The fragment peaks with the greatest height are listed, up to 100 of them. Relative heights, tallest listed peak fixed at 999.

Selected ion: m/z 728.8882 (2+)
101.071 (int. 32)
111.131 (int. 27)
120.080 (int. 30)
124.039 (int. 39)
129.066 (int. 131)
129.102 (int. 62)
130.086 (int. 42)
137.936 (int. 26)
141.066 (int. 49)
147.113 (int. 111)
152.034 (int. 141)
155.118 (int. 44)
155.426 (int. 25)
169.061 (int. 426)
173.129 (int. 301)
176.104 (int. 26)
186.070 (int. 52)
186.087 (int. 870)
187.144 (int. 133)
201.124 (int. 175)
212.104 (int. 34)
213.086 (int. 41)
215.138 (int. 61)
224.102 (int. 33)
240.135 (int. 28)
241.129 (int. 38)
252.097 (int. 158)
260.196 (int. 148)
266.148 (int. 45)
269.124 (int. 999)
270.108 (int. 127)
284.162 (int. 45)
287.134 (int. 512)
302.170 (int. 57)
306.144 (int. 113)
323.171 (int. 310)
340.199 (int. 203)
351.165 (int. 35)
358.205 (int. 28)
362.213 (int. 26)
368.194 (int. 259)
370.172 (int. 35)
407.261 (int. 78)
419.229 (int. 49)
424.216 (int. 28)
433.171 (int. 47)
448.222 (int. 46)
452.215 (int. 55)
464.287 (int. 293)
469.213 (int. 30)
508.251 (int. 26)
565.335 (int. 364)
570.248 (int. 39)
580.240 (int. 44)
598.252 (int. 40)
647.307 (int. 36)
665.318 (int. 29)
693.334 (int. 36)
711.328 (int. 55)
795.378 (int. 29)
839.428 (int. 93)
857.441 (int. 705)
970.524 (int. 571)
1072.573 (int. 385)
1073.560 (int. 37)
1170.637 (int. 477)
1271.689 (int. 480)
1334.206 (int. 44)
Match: GQTVTIEYTGFLK
Confidence: near certain
Mods: none | Theoretical neutral mass: 1455.7609 Da | Precursor error: +0.6 ppm | Share of listed intensity explained: 75% | Bond coverage: 9 of 12 | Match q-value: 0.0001 | Precursor neutral mass: 1455.762 Da | Residues the ladder does not order: G1-Q2, V4-T5, E7-Y8
Ions assigned: 101.071 = imm Q; 120.080 = imm F; 129.102 = y1-H2O; 130.086 = y1-NH3; 147.113 = y1; 169.061 = b2-NH3; 173.129 = TV-CO internal; 186.087 = b2; 187.144 = TI-CO internal; 201.124 = TV internal; 215.138 = TI internal; 260.196 = y2; 269.124 = b3-H2O; 270.108 = b3-NH3; 284.162 = TVT-H2O internal; 287.134 = b3; 302.170 = TVT internal; 306.144 = TGF internal; 368.194 = b4-H2O; 407.261 = y3; 419.229 = TGFL internal; 464.287 = y4; 565.335 = y5; 839.428 = y7-H2O; 857.441 = y7; 970.524 = y8; 1170.637 = y10; 1271.689 = y11

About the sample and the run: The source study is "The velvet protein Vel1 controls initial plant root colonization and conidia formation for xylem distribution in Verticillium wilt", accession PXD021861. Material from Verticillium dahliae JR2 was analysed. The study characterises the four velvet proteins of the plant-pathogenic fungus Verticillium dahliae (Vel1, Vel2, Vel3, Vos1) in development, secondary metabolism and tomato infection. For the proteomics part, GFP-tagged velvet proteins were affinity-purified from vegetative mycelium with GFP-Trap beads and compared with free GFP and wild-type controls to find interaction partners. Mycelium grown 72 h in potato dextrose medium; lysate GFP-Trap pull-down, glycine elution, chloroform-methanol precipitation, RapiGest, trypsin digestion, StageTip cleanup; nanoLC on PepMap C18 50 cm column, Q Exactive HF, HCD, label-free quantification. The enzyme used for digestion was trypsin. MS/MS acquired on Q Exactive HF. Fragment peaks have been charge-reduced to 1+ wherever their charge could be determined.